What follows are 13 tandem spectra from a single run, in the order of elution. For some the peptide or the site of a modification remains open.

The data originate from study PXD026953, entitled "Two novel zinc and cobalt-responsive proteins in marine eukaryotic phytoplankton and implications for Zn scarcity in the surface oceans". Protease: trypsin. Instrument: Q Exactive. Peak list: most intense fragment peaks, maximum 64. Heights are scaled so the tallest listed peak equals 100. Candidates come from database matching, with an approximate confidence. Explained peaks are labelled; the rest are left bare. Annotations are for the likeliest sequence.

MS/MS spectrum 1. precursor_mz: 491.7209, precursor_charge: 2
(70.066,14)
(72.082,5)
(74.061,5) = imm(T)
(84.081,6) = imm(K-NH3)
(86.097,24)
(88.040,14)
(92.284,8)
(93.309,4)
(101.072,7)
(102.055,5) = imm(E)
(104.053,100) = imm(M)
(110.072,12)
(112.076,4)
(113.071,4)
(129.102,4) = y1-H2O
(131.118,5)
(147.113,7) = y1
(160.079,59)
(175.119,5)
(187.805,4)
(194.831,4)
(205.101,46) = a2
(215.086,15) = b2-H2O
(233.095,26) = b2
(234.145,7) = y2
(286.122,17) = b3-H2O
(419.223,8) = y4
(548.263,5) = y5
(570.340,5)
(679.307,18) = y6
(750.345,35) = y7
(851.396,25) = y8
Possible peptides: {"MTAMENASK": "firm, 99%"}
Calculated monoisotopic mass: 981.4260 Da

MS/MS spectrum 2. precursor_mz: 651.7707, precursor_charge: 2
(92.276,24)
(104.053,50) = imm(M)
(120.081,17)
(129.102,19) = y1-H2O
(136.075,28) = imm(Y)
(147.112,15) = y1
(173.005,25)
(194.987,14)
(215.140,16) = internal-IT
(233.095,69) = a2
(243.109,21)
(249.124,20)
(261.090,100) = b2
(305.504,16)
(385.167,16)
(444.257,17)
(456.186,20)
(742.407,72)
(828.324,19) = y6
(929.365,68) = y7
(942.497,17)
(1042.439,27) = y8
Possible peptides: {"MEITC(cam)DNEYK": "good, 90%"}
Calculated monoisotopic mass: 1301.5268 Da

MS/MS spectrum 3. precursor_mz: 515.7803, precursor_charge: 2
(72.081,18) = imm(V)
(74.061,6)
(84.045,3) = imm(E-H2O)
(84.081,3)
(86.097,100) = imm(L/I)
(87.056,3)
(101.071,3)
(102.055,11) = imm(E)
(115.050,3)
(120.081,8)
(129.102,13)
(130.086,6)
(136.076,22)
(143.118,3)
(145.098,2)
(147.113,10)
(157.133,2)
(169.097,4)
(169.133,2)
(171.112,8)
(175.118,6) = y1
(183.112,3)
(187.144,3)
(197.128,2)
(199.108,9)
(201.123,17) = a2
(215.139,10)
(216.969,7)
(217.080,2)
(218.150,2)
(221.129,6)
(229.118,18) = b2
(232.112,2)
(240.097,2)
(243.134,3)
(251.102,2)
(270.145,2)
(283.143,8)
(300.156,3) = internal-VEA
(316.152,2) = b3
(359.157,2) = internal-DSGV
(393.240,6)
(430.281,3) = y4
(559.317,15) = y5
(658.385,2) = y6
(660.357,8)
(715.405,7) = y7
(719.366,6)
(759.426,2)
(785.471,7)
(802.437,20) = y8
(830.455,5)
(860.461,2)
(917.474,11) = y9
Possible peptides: {"IDSGVEAIAR": "firm, 99%"}
Calculated monoisotopic mass: 1029.5455 Da
Likely co-fragmented peptide: TPAVAELEAK/2 at m/z 514.79, with y1 147.113, b2 199.108, y2 218.150, b3 270.145, y6 660.357, y7 759.426, y8 830.455

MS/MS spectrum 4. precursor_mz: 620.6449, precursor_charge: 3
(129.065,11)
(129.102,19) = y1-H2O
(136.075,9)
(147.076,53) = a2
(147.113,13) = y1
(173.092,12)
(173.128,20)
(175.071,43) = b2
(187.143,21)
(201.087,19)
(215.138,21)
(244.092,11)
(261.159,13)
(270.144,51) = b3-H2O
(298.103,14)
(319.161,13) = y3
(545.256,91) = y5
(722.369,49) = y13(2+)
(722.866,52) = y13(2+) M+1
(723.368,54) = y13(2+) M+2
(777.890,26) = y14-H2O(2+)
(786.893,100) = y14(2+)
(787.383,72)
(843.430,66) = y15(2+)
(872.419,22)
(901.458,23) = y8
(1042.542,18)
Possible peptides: {"SSIEGEEVKDKIPEGDK": "good, 90%"}
Calculated monoisotopic mass: 1858.9160 Da
Source protein: Heat shock protein 70 (hsp70, B8C635)

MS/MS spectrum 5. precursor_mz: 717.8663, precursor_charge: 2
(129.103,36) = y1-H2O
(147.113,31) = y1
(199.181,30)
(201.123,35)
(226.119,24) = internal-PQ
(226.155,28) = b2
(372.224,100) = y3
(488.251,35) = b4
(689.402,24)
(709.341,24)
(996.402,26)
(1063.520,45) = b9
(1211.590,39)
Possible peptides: {"KPDFDAFIEPQK": "good, 90%"}
Calculated monoisotopic mass: 1433.7191 Da
Source protein: Phosphoribulokinase (PRK1, B8BZ40)

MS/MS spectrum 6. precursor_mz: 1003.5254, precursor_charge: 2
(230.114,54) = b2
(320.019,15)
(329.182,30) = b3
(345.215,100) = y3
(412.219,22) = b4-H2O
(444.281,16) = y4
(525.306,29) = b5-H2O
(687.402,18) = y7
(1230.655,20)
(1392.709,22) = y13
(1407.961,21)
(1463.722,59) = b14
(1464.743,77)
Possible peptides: {"TQVTIAYDQLADGSVVPTK": "good, 90%"}
Calculated monoisotopic mass: 2005.0368 Da
Source protein: methionine adenosyltransferase (AMS1, B8BY55)

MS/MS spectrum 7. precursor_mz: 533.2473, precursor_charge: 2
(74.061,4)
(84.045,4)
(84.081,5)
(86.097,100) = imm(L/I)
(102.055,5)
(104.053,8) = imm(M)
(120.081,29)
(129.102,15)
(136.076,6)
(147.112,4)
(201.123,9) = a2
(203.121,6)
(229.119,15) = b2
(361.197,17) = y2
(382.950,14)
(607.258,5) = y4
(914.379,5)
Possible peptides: {"IDMVMDWR": "good, 90%"}
Calculated monoisotopic mass: 1064.4783 Da
Source protein: Peptidase M11 gametolysin domain-containing protein (THAPSDRAFT_25295, B8CEA9)

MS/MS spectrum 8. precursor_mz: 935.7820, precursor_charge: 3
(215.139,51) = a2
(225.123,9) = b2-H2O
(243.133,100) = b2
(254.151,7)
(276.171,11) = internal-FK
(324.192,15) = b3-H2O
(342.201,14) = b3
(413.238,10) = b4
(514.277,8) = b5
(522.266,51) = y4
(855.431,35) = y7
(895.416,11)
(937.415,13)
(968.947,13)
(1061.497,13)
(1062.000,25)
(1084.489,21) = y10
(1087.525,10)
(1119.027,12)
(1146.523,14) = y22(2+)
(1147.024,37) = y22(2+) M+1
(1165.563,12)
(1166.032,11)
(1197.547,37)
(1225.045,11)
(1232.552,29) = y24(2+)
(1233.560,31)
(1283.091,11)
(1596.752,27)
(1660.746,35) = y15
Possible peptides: {"ELVATGNGGAFKPGFQM(ox)GGDFSVPSYR": "good, 90%"}
Calculated monoisotopic mass: 2804.3228 Da
Source protein: Oxygen-evolving enhancer protein 1 (PsbO, B8C4I5)

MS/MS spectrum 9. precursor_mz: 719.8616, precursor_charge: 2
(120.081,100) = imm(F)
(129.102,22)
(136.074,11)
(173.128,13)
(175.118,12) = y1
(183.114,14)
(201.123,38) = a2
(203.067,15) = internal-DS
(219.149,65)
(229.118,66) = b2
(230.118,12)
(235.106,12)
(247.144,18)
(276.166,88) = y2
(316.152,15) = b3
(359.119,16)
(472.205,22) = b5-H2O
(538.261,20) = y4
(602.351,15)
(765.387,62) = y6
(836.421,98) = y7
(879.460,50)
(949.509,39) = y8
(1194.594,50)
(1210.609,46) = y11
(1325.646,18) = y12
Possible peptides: {"IDSSSIANLFDTR": "firm, 99%"}
Calculated monoisotopic mass: 1437.7100 Da
Source protein: acetylornithine transaminase (THAPSDRAFT_270136, B8CGH5)

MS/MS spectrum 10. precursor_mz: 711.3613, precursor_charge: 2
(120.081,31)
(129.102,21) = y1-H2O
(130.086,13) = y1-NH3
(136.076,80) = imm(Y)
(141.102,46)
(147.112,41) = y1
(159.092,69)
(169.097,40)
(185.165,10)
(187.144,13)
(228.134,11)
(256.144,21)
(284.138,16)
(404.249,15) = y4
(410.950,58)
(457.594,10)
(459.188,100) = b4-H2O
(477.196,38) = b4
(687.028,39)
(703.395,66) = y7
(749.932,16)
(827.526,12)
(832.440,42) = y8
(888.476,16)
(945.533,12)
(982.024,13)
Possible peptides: {"(pyro)-QTYTLEGIEGSLK": "good, 90%"}
Calculated monoisotopic mass: 1420.7086 Da
Source protein: Oxygen-evolving enhancer protein 1 (PsbO, B8C4I5)

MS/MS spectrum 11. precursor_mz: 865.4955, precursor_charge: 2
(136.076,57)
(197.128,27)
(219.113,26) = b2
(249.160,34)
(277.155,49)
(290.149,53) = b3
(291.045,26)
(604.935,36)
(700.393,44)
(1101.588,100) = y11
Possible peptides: {"AFALILPGESTLAEAVK": "tentative, 60%"}

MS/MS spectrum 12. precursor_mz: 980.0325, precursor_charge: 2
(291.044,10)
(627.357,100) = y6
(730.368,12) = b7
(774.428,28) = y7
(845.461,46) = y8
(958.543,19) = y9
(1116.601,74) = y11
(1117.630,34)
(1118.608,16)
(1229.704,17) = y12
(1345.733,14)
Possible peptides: {"VDISSLDLGTIAFPGANLR": "good, 90%"}
Calculated monoisotopic mass: 1958.0473 Da
Source protein: Uncharacterized protein (THAPSDRAFT_8031, B8C875)

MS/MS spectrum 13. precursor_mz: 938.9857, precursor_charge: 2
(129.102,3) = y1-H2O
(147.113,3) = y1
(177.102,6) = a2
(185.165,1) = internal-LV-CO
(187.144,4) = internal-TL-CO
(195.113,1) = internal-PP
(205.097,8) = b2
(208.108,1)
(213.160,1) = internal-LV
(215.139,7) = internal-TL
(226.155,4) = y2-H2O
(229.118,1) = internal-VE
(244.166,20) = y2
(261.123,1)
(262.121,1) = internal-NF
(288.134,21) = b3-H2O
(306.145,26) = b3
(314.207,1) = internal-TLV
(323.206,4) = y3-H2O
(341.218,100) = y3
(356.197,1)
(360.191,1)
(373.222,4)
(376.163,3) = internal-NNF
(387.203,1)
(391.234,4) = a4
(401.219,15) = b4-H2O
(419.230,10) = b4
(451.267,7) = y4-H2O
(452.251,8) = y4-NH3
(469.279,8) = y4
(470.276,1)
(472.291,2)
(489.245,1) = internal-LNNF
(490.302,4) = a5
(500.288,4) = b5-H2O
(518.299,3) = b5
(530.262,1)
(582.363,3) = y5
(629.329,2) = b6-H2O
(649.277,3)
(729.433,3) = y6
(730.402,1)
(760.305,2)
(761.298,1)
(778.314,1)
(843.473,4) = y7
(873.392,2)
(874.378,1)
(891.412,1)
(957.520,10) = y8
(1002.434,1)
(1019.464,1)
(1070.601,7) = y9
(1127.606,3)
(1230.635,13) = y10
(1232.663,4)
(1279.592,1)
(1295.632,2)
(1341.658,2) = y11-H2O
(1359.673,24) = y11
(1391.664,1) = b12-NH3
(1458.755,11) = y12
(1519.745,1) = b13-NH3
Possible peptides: {"GFTLVEC(cam)LNNFIQPPK": "firm, 99%"}
Calculated monoisotopic mass: 1875.9553 Da
Source protein: Translation elongation factor alpha (THAPSDRAFT_41829, B8C995)